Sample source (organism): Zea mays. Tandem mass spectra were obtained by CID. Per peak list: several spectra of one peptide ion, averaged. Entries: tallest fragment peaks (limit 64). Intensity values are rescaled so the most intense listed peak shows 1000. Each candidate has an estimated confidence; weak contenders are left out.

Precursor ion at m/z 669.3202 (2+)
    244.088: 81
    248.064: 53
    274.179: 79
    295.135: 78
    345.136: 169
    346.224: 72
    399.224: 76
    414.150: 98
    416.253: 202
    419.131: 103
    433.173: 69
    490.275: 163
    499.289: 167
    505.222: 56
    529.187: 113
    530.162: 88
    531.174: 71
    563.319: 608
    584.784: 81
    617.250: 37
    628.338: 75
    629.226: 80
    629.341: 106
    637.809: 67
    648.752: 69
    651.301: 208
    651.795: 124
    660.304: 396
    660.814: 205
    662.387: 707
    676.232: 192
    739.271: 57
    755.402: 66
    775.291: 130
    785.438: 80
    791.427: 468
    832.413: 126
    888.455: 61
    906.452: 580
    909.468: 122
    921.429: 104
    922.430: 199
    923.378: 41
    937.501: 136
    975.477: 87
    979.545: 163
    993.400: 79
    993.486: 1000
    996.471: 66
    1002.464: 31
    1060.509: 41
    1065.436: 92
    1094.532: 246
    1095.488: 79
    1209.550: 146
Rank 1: GADTSDEVFAAVR 99%
Molecular formula: C56H88N16O22
Monoisotopic mass: 1336.6259 Da
Intensity explained: 66%
Order taken from the database: G1-A2, V12-R13
Peak annotations: [(244.09, "b3"), (274.18, "y2"), (345.14, "b4"), (399.22, "y4-17"), (414.15, "b5-18"), (416.25, "y4"), (419.13, "int(DTSD)"), (529.19, "b6-18"), (563.32, "y5"), (660.30, "prec-18^2"), (660.81, "prec-18^2 M+1"), (662.39, "y6"), (676.23, "b7"), (775.29, "b8"), (791.43, "y7"), (888.46, "y8-18"), (906.45, "y8"), (975.48, "y9-18"), (993.40, "b10"), (993.49, "y9"), (1094.53, "y10"), (1209.55, "y11")]